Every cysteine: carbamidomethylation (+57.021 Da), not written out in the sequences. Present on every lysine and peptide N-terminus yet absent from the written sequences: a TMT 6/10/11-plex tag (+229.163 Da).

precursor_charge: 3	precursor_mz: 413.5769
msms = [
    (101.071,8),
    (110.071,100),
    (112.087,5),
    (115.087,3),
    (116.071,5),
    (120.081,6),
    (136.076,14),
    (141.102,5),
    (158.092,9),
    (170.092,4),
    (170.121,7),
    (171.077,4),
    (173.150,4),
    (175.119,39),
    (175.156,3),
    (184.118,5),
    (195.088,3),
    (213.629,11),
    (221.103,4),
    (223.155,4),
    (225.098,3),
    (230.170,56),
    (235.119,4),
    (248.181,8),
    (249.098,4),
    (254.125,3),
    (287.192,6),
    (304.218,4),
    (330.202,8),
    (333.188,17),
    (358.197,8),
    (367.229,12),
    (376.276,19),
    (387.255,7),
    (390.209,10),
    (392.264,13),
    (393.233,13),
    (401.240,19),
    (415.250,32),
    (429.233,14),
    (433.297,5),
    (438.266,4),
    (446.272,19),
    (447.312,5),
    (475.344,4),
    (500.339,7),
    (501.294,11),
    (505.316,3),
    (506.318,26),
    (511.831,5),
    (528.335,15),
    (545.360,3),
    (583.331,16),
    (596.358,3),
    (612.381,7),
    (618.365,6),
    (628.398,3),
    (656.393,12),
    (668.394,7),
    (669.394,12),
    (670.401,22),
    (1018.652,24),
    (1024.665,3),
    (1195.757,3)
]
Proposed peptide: GQLQHLGTR - 99%
Precursor error: -0.4 ppm; Intensity explained: 48%; Protein match: RING finger protein 37 (UBOX5, O94941); Organism: Homo sapiens
Marked peaks: Imm-Q 101.071 | Imm-H 110.071 | Imm-R-NH3 112.087 | y1-NH3 158.092 | y1 175.119 | intact tag 230.170 | b1 287.192 | y3 333.188 | a2 387.255 | b2 415.250 | y4 446.272 | a3 500.339 | b3 528.335 | y5 583.331 | a4 628.398 | b4 656.393

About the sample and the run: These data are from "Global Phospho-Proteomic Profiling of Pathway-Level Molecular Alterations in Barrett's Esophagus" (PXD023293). The sample is from Homo sapiens. Sample details: material: esophageal biopsy; multiplexed: Barrett's esophagus, paired adjacent normal and non-Barrett's control biopsies. Protein cleavage by trypsin. Spectra were acquired on Q Exactive HF-X. The software merged each recognised isotope cluster into one peak at charge 1.